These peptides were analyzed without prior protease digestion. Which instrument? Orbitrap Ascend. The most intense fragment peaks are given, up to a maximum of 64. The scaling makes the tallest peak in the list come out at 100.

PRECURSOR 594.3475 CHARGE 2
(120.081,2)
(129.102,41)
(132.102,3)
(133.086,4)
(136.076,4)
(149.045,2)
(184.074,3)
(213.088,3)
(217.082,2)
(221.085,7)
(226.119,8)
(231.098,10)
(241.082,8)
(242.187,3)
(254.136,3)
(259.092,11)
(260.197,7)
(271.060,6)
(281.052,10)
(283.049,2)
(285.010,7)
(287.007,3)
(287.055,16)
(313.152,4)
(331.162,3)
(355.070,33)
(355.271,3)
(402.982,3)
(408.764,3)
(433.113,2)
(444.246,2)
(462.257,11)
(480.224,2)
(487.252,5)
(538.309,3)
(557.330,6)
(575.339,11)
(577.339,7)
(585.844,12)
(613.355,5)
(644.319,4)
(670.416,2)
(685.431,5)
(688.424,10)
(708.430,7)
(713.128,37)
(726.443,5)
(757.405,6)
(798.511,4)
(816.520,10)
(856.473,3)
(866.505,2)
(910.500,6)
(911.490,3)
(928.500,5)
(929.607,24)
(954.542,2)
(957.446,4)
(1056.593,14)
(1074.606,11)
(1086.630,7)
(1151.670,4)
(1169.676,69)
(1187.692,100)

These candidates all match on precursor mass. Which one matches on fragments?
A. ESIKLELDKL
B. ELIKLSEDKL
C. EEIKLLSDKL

Pick C, EEIKLLSDKL. In terms of matched b and y ions, the counts are 5 for A, 4 for B and 13 for C.

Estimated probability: 99%
Annotated peaks: p = 1187.692 | y8 = 929.607 | b9 = 1056.593 | y4 = 462.257 | b2 = 259.092 | y5 = 575.339 | a2 = 231.098 | y7 = 816.520 | y6 = 688.424 | b2-H2O = 241.082 | y2 = 260.197 | b6-H2O = 708.430 | y5-H2O = 557.330 | b8-H2O = 910.500 | b6 = 726.443 | b8 = 928.500 | b5 = 613.355 | y7-H2O = 798.511 | int(SDK-H2O) = 313.152 | y2-H2O = 242.187 | int(SDK) = 331.162 | y7++ = 408.764 | int(IKL) = 355.271 | y1 = 132.102 | y4-H2O = 444.246 | y6-H2O = 670.416